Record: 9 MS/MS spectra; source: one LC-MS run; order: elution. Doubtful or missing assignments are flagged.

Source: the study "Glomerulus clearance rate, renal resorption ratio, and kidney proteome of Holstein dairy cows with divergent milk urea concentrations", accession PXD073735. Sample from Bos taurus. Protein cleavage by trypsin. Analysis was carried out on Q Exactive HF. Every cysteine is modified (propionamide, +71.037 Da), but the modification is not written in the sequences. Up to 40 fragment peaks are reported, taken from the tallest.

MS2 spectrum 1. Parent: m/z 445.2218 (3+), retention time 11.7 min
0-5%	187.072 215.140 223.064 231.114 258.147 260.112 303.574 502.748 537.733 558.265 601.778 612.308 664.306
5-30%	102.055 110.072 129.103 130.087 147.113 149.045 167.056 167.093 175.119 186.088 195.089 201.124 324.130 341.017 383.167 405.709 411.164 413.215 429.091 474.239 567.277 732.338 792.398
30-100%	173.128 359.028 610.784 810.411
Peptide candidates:
* LSEGHPTAQHEK (high, 99%)
Bond coverage: 8 of 11
Residues whose order the peaks leave open: P6-T7, A8-Q9, H10-E11
Fragment ions: 147.113: y1 +K; 413.215: y3 +HE; 612.308: y5 +AQ; 810.411: y7 +PT; 405.709: y7 2+; 474.239: y8 2+ +H; 502.748: y9 2+ +G; 567.277: y10 2+ +E; 610.784: y11 2+ +S; 201.124: b2 +LS; 129.103: y1-H2O; 130.087: y1-NH3; 258.147: y2-H2O; 792.398: y7-H2O; 558.265: y10-H2O 2+; 601.778: y11-H2O 2+; 173.128: a2; 167.093: internal GH-CO; 187.072: internal EG; 195.089: internal GH; 324.130: internal EGH; 411.164: internal SEGH; 664.306: internal PTAQHE; 102.055: Imm-E; 110.072: Imm-H

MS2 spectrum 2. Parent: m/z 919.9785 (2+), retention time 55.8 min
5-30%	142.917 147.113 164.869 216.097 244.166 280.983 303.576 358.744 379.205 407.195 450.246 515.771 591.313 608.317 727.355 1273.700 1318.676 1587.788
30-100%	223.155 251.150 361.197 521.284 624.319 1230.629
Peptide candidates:
* HLQAASPELTQAAIMEK selected as M+1 (high, 99%)
Bond coverage: 9 of 16
Residues whose order the peaks leave open: H1-L2, P7-A12, M15-E16
Fragment ions: 147.113: y1 +K; 407.195: y3 +ME; 591.313: y5 +AI; 1230.629: y11; 1587.788: y15; 251.150: b2 +HL; 379.205: b3 +Q; 450.246: b4 +A; 521.284: b5 +A; 608.317: b6 +S; 624.319: b12 2+; 1318.676: b13 +A; 361.197: b3-H2O; 515.771: b10-H2O 2+; 223.155: a2

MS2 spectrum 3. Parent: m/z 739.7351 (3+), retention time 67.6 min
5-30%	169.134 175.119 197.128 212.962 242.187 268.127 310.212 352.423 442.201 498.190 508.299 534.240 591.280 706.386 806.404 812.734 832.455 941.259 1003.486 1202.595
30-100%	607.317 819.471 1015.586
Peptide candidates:
* LKPSTAYAPEGSPVLVPAYTR (fairly high, 90%)
Bond coverage: 7 of 20
Residues whose order the peaks leave open: L1-K2, P3-A8, P9-S12, P13-V14, P17-T20
Fragment ions: 175.119: y1 +R; 607.317: y5; 706.386: y6 +V; 819.471: y7 +L; 1015.586: y9 +PV; 508.299: y9 2+; 242.187: b2 +LK; 832.455: b8; 1202.595: b12; 169.134: internal PV-CO; 197.128: internal PV; 310.212: internal PVL; 591.280: internal PSTAYA

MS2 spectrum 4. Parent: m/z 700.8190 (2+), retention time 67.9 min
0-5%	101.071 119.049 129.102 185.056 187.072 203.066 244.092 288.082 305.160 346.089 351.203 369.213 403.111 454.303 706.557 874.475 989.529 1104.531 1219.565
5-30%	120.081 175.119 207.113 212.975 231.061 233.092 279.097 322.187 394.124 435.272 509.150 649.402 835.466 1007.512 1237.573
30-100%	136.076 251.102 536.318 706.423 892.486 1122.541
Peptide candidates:
* YDDDGEGITLFR (high, 99%)
Bond coverage: 11 of 11
Residues whose order the peaks leave open: none
Fragment ions: 175.119: y1 +R; 322.187: y2 +F; 435.272: y3 +L; 536.318: y4 +T; 649.402: y5 +I; 706.423: y6 +G; 835.466: y7 +E; 892.486: y8 +G; 1007.512: y9 +D; 1122.541: y10 +D; 1237.573: y11 +D; 279.097: b2 +YD; 394.124: b3 +D; 509.150: b4 +D; 305.160: y2-NH3; 874.475: y8-H2O; 1104.531: y10-H2O; 1219.565: y11-H2O; 251.102: a2; 187.072: internal GE; 203.066: internal DD-CO; 231.061: internal DD; 244.092: internal GEG; 288.082: internal DDG; 346.089: internal DDD; 403.111: internal DDDG; 120.081: Imm-F; 136.076: Imm-Y

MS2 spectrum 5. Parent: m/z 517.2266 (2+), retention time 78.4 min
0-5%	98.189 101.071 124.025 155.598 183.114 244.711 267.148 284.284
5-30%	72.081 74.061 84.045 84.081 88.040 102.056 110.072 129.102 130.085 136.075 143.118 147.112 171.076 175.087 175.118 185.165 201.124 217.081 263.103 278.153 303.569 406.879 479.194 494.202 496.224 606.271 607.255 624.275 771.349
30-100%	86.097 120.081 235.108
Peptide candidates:
* DFFQW(diox)MK (fairly high, 85%)
* something else (very low, 15%)
Bond coverage: 5 of 6
Residues whose order the peaks leave open: D1-F2
Fragment ions: 147.112: y1 +K; 278.153: y2 +M; 496.224: y3 +W(diox); 624.275: y4 +Q; 771.349: y5 +F; 263.103: b2 +DF; 129.102: y1-H2O; 130.085: y1-NH3; 479.194: y3-NH3; 606.271: y4-H2O; 607.255: y4-NH3; 88.040: a1; 235.108: a2; 494.202: internal FQW(diox); 84.045: Imm-Q-NH3; 84.081: Imm-K-NH3; 101.071: Imm-Q; 120.081: Imm-F

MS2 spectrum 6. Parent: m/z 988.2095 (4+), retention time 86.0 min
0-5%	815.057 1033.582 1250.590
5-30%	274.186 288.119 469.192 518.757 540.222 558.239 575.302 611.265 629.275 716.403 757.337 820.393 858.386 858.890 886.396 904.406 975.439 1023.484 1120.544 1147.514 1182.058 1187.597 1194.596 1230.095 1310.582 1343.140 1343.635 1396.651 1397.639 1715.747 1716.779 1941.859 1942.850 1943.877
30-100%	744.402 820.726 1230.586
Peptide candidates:
* EIEDAAQFATADPEPPLEELGYHIYCNDPPFEVR selected as M+3 (fairly high, 90%)
Bond coverage: 11 of 33
Residues whose order the peaks leave open: E1-A5, T10-A11, P13-E14, P15-I24, Y25-D28, P29-E32, V33-R34
Fragment ions: 274.186: y2 +VR; 744.402: y6; 1310.582: y10; 1230.095: y20 2+; 820.393: y20 3+; 1343.140: y22 2+ +PE; 558.239: b5; 629.275: b6 +A; 757.337: b7 +Q; 904.406: b8 +F; 975.439: b9 +A; 1147.514: b11 +TA; 469.192: b4-H2O; 540.222: b5-H2O; 611.265: b6-H2O; 886.396: b8-H2O; 288.119: internal TAD; 820.726: y20 3+ M+1; 1230.586: y20 2+ M+1; 1343.635: y22 2+ M+1

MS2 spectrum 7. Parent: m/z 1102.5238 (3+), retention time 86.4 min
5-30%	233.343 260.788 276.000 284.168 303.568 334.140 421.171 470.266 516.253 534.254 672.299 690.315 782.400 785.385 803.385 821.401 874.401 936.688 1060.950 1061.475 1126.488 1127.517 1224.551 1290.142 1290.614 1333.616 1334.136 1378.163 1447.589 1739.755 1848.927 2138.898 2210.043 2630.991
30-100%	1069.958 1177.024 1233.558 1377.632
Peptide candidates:
* STYSLSSILTLPSSEYQSHDAYTCEVSHK selected as M+1 (fairly high, 90%)
Bond coverage: 8 of 28
Residues whose order the peaks leave open: S1-S6, S7-I8, P12-Y22, T23-E25, V26-S27, H28-K29
Fragment ions: 284.168: y2 +HK; 470.266: y4 +VS; 874.401: y7 +TCE; 2138.898: y18; 1069.958: y18 2+; 1126.488: y19 2+ +L; 1177.024: y20 2+ +T; 1233.558: y21 2+ +L; 1333.616: y23 2+ +SI; 672.299: y11-NH3 2+; 1060.950: y18-H2O 2+; 1224.551: y21-H2O 2+; 334.140: b3-H2O; 421.171: b4-H2O; 534.254: b5-H2O; 821.401: b8-H2O

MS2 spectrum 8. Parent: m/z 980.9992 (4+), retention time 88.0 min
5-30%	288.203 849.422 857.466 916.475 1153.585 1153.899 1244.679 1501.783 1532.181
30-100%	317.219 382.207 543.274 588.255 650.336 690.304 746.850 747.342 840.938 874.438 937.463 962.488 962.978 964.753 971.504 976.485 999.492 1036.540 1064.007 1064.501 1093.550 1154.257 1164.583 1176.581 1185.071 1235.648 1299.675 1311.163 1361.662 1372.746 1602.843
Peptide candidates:
* VSM(ox)KPEFLHLTPGVQLEAGGDNLGQQYHSPQEVIGK selected as M+1 (medium, 80%)
* VSMKPEFLH(ox)LTPGVQLEAGGDNLGQQYHSPQEVIGK selected as M+1 (very low, 5%)
* something else (very low, 15%)
Positional isomers that this scan does not fully resolve.
Fragment ions (best match): 317.219: y3 +IGK; 857.466: y8; 849.422: y15 2+; 999.492: y19 2+; 1064.007: y20 2+ +E; 1311.163: y25 2+; 874.438: y25 3+; 1361.662: y26 2+ +T; 1153.585: y32 3+; 543.274: b9 2+; 1299.675: b11 +LT; 650.336: b11 2+; 840.938: b15 2+; 976.485: precursor-NH3 4+; 382.207: internal PGVQ; 1064.501: y20 2+ M+1

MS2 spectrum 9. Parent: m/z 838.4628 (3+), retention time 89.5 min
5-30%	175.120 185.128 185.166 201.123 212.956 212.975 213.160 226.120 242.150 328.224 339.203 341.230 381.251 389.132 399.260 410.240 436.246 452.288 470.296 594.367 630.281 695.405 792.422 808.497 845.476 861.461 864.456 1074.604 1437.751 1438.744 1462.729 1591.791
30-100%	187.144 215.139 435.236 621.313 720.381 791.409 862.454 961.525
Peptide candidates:
* TLLAAGPALIQSGDELVAAVWPYR selected as M+2 (fairly high, 95%)
Bond coverage: 15 of 23
Residues whose order the peaks leave open: T1-L2, G6-A8, I10-Q11, S12-E15, P22-Y23
Fragment ions: 175.120: y1 +R; 435.236: y3 +PY; 621.313: y4 +W; 720.381: y5 +V; 791.409: y6 +A; 862.454: y7 +A; 961.525: y8 +V; 1074.604: y9 +L; 1462.729: y13; 215.139: b2 +TL; 328.224: b3 +L; 399.260: b4 +A; 470.296: b5 +A; 695.405: b8 +GPA; 808.497: b9 +L; 1437.751: b15; 381.251: b4-H2O; 452.288: b5-H2O; 187.144: a2; 185.128: internal LA; 185.166: internal LV-CO; 213.160: internal LV; 226.120: internal AGP; 242.150: internal IQ; 339.203: internal GPAL; 389.132: internal SGDE; 1438.744: b15 M+1